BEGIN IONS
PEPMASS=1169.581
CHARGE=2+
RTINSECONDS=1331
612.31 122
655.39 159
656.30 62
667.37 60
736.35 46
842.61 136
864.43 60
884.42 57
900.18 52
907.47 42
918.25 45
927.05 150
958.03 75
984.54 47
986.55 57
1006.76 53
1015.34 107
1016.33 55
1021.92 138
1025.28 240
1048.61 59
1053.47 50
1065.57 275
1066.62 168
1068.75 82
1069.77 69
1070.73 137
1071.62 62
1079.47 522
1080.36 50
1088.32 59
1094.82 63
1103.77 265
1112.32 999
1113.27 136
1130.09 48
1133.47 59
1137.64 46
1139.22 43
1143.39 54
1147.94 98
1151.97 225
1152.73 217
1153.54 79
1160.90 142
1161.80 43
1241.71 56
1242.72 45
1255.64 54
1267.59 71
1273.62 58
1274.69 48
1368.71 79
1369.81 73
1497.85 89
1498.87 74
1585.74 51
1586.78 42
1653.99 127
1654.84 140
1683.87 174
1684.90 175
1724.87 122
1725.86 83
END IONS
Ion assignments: 1065.57 y9; 1267.59 y11; 1368.71 y12; 1497.85 y13; 1653.99 y15; 1724.87 y16; 927.05 y17^2; 1025.28 y19^2; 1068.75 y20^2; 1112.32 y21^2; 1273.62 b13; 1585.74 b16; 1015.34 b20^2; 1079.47 b21^2; 736.35 y6-17; 864.43 y7-17; 1048.61 y9-17; 667.37 b7-18; 1053.47 b11-18; 1255.64 b13-18; 1160.90 prec-18^2; 1066.62 y9 M+1; 1274.69 b13 M+1; 1369.81 y12 M+1; 1498.87 y13 M+1; 1586.78 b16 M+1; 1654.84 y15 M+1; 1725.86 y16 M+1
Candidate: DSSPVKAGVETTTPSKQSNNKY
Probability correct: 99%
Modified residues: none
Molecular formula: C98H160N28O38
Cleavages seen: 13 of 21
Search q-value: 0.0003
Peptide ends: one end was not made by the enzyme

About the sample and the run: Sample species: Homo sapiens. Protein digestion was performed with chymotrypsin. Fragment ions were generated by CID. MS2 resolution: low (0.5 m/z tolerance).